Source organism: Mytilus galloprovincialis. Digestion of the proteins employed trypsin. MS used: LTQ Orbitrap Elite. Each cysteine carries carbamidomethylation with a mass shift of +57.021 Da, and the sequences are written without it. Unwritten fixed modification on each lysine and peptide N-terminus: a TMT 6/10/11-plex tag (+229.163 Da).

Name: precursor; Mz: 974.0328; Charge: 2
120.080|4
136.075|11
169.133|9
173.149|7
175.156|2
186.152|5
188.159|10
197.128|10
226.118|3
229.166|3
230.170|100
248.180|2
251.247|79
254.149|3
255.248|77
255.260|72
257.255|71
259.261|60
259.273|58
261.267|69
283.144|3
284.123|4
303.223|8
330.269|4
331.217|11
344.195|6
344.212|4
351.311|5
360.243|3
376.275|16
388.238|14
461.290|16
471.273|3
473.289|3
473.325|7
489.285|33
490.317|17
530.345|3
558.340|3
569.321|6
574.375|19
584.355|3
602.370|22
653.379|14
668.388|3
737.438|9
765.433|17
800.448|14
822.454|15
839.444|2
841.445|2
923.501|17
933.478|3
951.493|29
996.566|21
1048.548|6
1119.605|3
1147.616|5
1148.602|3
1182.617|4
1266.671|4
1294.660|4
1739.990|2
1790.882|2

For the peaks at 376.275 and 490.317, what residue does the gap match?
The distance between the peaks is 114.042, which fits the residue mass of asparagine (N), 114.043.

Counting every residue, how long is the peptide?
The peptide has 13 residues.

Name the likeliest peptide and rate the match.
- TGTLYGEPVFYNK - 99%

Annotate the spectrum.
y1 = 376.275 | y2 = 490.317 | y3 = 653.379 | y4 = 800.448 | y6 = 996.566 | b1 = 331.217 | b2 = 388.238 | b3 = 489.285 | b4 = 602.370 | b5 = 765.433 | b6 = 822.454 | b7 = 951.493 | b8 = 1048.548 | b9 = 1147.616 | y2-NH3 = 473.289 | b3-H2O = 471.273 | b4-H2O = 584.355 | b7-H2O = 933.478 | a1 = 303.223 | a2 = 360.243 | a3 = 461.290 | a4 = 574.375 | a5 = 737.438 | a7 = 923.501 | internal GEP = 284.123 | internal PVF = 344.195 | immonium F = 120.080 | immonium Y = 136.075 | whole tag = 230.170

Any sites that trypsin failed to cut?
None were missed.

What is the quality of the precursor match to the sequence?
-2.3 ppm, based on a calculated m/z of 974.0350.